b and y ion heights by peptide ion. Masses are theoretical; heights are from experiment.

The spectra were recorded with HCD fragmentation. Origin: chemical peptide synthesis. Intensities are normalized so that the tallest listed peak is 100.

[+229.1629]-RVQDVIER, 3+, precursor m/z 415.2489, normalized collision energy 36
Mz 175.1190 Int 54 y1 / Mz 193.6393 Int 10 b1 2+ / Mz 209.1264 Int 1 y3 2+
Mz 243.1735 Int 1 b2 2+ / Mz 304.1616 Int 20 y2 / Mz 307.2028 Int 6 b3 2+
Mz 364.7163 Int 100 b4 2+ / Mz 386.2713 Int 1 b1 / Mz 414.2505 Int 28 b5 2+
Mz 417.2456 Int 39 y3 / Mz 470.7925 Int 14 b6 2+ / Mz 485.3397 Int 12 b2
Mz 516.3140 Int 32 y4 / Mz 535.3138 Int 11 b7 2+ / Mz 631.3409 Int 17 y5
Mz 728.4252 Int 9 b4 / Mz 759.3995 Int 5 y6 / Mz 827.4937 Int 6 b5
Mz 858.4680 Int 5 y7

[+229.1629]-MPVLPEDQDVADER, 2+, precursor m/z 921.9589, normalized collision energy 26
Mz 175.1190 Int 15 y1 / Mz 304.1616 Int 70 y2 / Mz 361.2107 Int 100 b1
Mz 419.1885 Int 2 y3 / Mz 458.2635 Int 3 b2 / Mz 490.2256 Int 3 y4
Mz 557.3318 Int 17 b3 / Mz 587.2546 Int 3 y10 2+ / Mz 589.2940 Int 27 y5
Mz 643.7966 Int 4 y11 2+ / Mz 670.4160 Int 43 b4 / Mz 704.3210 Int 2 y6
Mz 741.8572 Int 11 y13 2+ / Mz 832.3795 Int 24 y7 / Mz 896.5113 Int 4 b6
Mz 947.4065 Int 5 y8 / Mz 1011.5382 Int 17 b7 / Mz 1139.5968 Int 1 b8
Mz 1173.5018 Int 33 y10 / Mz 1254.6238 Int 12 b9 / Mz 1286.5859 Int 7 y11
Mz 1353.6921 Int 2 b10 / Mz 1385.6543 Int 2 y12 / Mz 1424.7292 Int 2 b11
Mz 1482.7070 Int 51 y13 / Mz 1539.7562 Int 17 b12 / Mz 1668.7988 Int 3 b13

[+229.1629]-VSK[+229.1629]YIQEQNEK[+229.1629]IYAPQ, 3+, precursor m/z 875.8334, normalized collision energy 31
Mz 147.0764 Int 15 y1 / Mz 244.1292 Int 100 y2 / Mz 315.1663 Int 16 y3
Mz 387.2679 Int 10 b3 2+ / Mz 468.7996 Int 24 b4 2+ / Mz 525.3416 Int 25 b5 2+
Mz 589.3709 Int 33 b6 2+ / Mz 653.8922 Int 26 b7 2+ / Mz 717.9215 Int 18 b8 2+
Mz 774.9429 Int 17 b9 2+ / Mz 936.5919 Int 10 b4 / Mz 948.5716 Int 12 y6
Mz 1018.0932 Int 28 b11 2+ / Mz 1049.6759 Int 11 b5 / Mz 1074.6353 Int 32 b12 2+
Mz 1156.1669 Int 41 b13 2+ / Mz 1191.6854 Int 40 b14 2+

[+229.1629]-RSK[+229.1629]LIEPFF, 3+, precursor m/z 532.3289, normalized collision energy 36
Mz 166.0863 Int 40 y1 / Mz 313.1547 Int 14 y2 / Mz 410.2074 Int 12 y3
Mz 415.7843 Int 5 b3 2+ / Mz 472.3263 Int 22 b4 2+ / Mz 528.8683 Int 31 b5 2+
Mz 593.3896 Int 100 b6 2+ / Mz 641.9160 Int 34 b7 2+ / Mz 715.4502 Int 21 b8 2+
Mz 1185.7720 Int 3 b6

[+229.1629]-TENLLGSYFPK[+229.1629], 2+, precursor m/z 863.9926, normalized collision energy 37
Mz 331.2179 Int 12 b1 / Mz 376.2757 Int 15 y1 / Mz 460.2605 Int 18 b2
Mz 473.3285 Int 100 y2 / Mz 574.3034 Int 36 b3 / Mz 620.3969 Int 18 y3
Mz 687.3875 Int 35 b4 / Mz 783.4603 Int 7 y4 / Mz 800.4716 Int 22 b5
Mz 857.4930 Int 13 b6 / Mz 870.4922 Int 5 y5 / Mz 927.5137 Int 22 y6
Mz 944.5250 Int 19 b7 / Mz 1040.5978 Int 8 y7 / Mz 1107.5884 Int 14 b8
Mz 1153.6819 Int 2 y8 / Mz 1254.6567 Int 12 b9 / Mz 1267.7247 Int 2 y9
Mz 1396.7673 Int 1 y10

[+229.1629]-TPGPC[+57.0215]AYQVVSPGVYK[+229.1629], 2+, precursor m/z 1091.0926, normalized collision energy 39
Mz 331.2179 Int 66 b1 / Mz 376.2757 Int 52 y1 / Mz 485.2921 Int 16 b3
Mz 539.3391 Int 54 y2 / Mz 638.4075 Int 11 y3 / Mz 695.4290 Int 15 y4
Mz 742.3755 Int 12 b5 / Mz 792.4817 Int 100 y5 / Mz 813.4127 Int 16 b6
Mz 879.5137 Int 64 y6 / Mz 925.9872 Int 6 y15 2+ / Mz 976.4760 Int 13 b7
Mz 978.5822 Int 26 y7 / Mz 1077.6505 Int 18 y8 / Mz 1104.5345 Int 23 b8
Mz 1203.6029 Int 14 b9 / Mz 1205.7091 Int 7 y9 / Mz 1302.6714 Int 11 b10
Mz 1368.7725 Int 8 y10 / Mz 1389.7034 Int 6 b11

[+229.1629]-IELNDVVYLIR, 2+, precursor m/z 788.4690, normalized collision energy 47
Mz 175.1190 Int 56 y1 / Mz 288.2030 Int 9 y2 / Mz 343.2543 Int 32 b1
Mz 401.2871 Int 6 y3 / Mz 472.2969 Int 42 b2 / Mz 564.3504 Int 7 y4
Mz 585.3809 Int 13 b3 / Mz 663.4188 Int 7 y5 / Mz 699.4238 Int 12 b4
Mz 762.4872 Int 27 y6 / Mz 814.4508 Int 100 b5 / Mz 877.5142 Int 3 y7
Mz 913.5192 Int 29 b6 / Mz 991.5571 Int 2 y8 / Mz 1012.5876 Int 11 b7
Mz 1104.6411 Int 4 y9 / Mz 1233.6837 Int 3 y10

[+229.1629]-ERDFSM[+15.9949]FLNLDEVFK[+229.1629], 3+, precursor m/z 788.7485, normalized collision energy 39
Mz 258.1606 Int 2 b2 2+ / Mz 262.1757 Int 2 y2 2+ / Mz 315.6741 Int 24 b3 2+
Mz 359.2128 Int 4 b1 / Mz 376.2757 Int 61 y1 / Mz 389.2083 Int 2 b4 2+
Mz 432.7243 Int 9 b5 2+ / Mz 506.2420 Int 24 b6 2+ / Mz 515.3139 Int 3 b2
Mz 523.3442 Int 100 y2 / Mz 579.7762 Int 21 b7 2+ / Mz 622.4125 Int 36 y3
Mz 630.3409 Int 8 b3 / Mz 636.3182 Int 11 b8 2+ / Mz 693.3397 Int 26 b9 2+
Mz 749.8817 Int 4 b10 2+ / Mz 751.4551 Int 34 y4 / Mz 777.4092 Int 2 b4
Mz 807.3952 Int 12 b11 2+ / Mz 864.4413 Int 4 b5 / Mz 866.4821 Int 36 y5
Mz 871.9165 Int 5 b12 2+ / Mz 921.4507 Int 2 b13 2+ / Mz 979.5662 Int 10 y6
Mz 1011.4767 Int 2 b6 / Mz 1093.6091 Int 9 y7 / Mz 1158.5452 Int 2 b7
Mz 1206.6931 Int 2 y8

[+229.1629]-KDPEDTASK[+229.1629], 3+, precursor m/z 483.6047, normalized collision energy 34
Mz 285.6761 Int 3 b3 2+ / Mz 350.1974 Int 2 b4 2+ / Mz 376.2757 Int 28 y1
Mz 407.7108 Int 2 b5 2+ / Mz 440.2347 Int 3 y6 2+ / Mz 458.2347 Int 7 b6 2+
Mz 463.3078 Int 79 y2 / Mz 473.2921 Int 100 b2 / Mz 488.7611 Int 1 y7 2+
Mz 493.7532 Int 1 b7 2+ / Mz 534.3448 Int 32 y3 / Mz 570.3448 Int 5 b3
Mz 635.3926 Int 13 y4 / Mz 699.3875 Int 14 b4 / Mz 750.4195 Int 14 y5
Mz 814.4144 Int 11 b5 / Mz 879.4621 Int 1 y6

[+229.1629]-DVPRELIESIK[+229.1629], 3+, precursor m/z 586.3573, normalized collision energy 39
Mz 345.1971 Int 100 b1 / Mz 349.2133 Int 16 b4 2+ / Mz 376.2757 Int 84 y1
Mz 413.7346 Int 13 b5 2+ / Mz 444.2656 Int 52 b2 / Mz 470.2767 Int 13 b6 2+
Mz 489.3598 Int 29 y2 / Mz 526.8187 Int 6 b7 2+ / Mz 576.3918 Int 48 y3
Mz 591.3400 Int 26 b8 2+ / Mz 634.8560 Int 19 b9 2+ / Mz 657.4031 Int 26 y9 2+
Mz 691.3981 Int 6 b10 2+ / Mz 705.4344 Int 45 y4 / Mz 706.9374 Int 68 y10 2+
Mz 818.5185 Int 19 y5 / Mz 931.6025 Int 6 y6 / Mz 1060.6451 Int 6 y7

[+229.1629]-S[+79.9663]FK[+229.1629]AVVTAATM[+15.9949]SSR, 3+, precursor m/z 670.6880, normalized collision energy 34
Mz 175.1190 Int 25 y1 / Mz 262.1510 Int 7 y2 / Mz 349.1830 Int 6 y3
Mz 397.1686 Int 32 b1 / Mz 451.2511 Int 58 b3 2+ / Mz 486.7696 Int 54 b4 2+
Mz 536.3038 Int 100 b5 2+ / Mz 585.8381 Int 76 b6 2+ / Mz 597.2661 Int 7 y5
Mz 636.3619 Int 10 b7 2+ / Mz 668.3032 Int 13 y6 / Mz 671.8804 Int 27 b8 2+
Mz 707.3990 Int 21 b9 2+ / Mz 733.9136 Int 12 y12 2+ / Mz 739.3403 Int 12 y7
Mz 807.4478 Int 22 y13 2+ / Mz 831.4406 Int 3 b11 2+ / Mz 840.3880 Int 27 y8
Mz 939.4564 Int 18 y9 / Mz 1038.5248 Int 8 y10 / Mz 1109.5619 Int 7 y11